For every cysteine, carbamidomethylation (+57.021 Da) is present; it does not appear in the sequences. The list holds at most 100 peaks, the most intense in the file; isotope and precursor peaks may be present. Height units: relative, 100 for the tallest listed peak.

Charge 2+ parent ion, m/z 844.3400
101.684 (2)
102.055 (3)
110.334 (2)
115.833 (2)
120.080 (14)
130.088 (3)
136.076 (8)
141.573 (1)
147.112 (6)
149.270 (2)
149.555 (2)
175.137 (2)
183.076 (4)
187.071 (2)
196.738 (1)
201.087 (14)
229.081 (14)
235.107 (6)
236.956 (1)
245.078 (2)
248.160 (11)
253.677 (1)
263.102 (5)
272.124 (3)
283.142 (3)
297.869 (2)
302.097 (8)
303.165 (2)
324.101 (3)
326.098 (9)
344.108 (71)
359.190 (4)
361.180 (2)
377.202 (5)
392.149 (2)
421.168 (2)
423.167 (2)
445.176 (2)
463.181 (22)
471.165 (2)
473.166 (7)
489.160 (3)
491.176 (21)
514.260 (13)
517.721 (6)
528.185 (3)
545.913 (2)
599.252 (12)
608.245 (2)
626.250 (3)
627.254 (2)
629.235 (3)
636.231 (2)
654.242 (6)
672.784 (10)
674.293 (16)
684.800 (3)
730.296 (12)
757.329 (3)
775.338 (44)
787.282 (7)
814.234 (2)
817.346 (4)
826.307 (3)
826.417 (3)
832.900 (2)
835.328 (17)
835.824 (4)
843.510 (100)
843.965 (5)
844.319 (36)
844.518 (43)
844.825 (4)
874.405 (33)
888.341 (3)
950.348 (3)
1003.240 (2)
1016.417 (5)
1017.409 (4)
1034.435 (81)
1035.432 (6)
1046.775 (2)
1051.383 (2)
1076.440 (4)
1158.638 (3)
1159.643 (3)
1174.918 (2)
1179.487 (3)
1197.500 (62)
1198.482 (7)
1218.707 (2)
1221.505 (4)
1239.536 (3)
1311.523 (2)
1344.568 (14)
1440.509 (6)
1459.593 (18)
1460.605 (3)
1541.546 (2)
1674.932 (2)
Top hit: (+42.01)-GEDFYCVTCHETK 99%
Modifications: acetylation on the N-terminus | Mass error: +0.0 ppm | Bond coverage: 11 of 12 | Protein match: Four and a half LIM domains protein 1 (FHL1, Q13642) | Residues: 145-157 | Species: Homo sapiens | Neutral mass: 1686.665 Da | Order taken from the database: G1-E2
Peak identities:
- y8, 1034.435
- b3, 344.108
- y9, 1197.500
- y6, 775.338
- y7, 874.405
- a4, 463.181
- b4, 491.176
- y11, 1459.593
- precursor-H2O²⁺, 835.328
- y5, 674.293
- imm F, 120.080
- a2, 201.087
- b2, 229.081
- y10, 1344.568
- y4, 514.260
- y11²⁺, 730.296
- y9²⁺, 599.252
- y2, 248.160
- y10²⁺, 672.784
- b3-H2O, 326.098
- imm Y, 136.076
- b4-H2O, 473.166
- int(DF-CO), 235.107
- b11, 1440.509
- y8 13C, 1035.432
- y1, 147.112
- b5, 654.242
- y8²⁺, 517.721
- y8-H2O, 1016.417
- y3, 377.202
- int(DF), 263.102
- precursor-H2O²⁺ 13C, 835.824
- y3-H2O, 359.190
- int(YC), 324.101
- int(TCHE), 528.185
- y6-H2O, 757.329
- y1-NH3, 130.088
- y9-H2O, 1179.487
- imm E, 102.055
- y11 13C, 1460.605
- int(YCV), 423.167
- int(ED), 245.078
- b5-H2O, 636.231
- int(FYC), 471.165

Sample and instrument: The biological source of the sample is Homo sapiens. Proteins were proteolysed with trypsin. The method of fragmentation was HCD.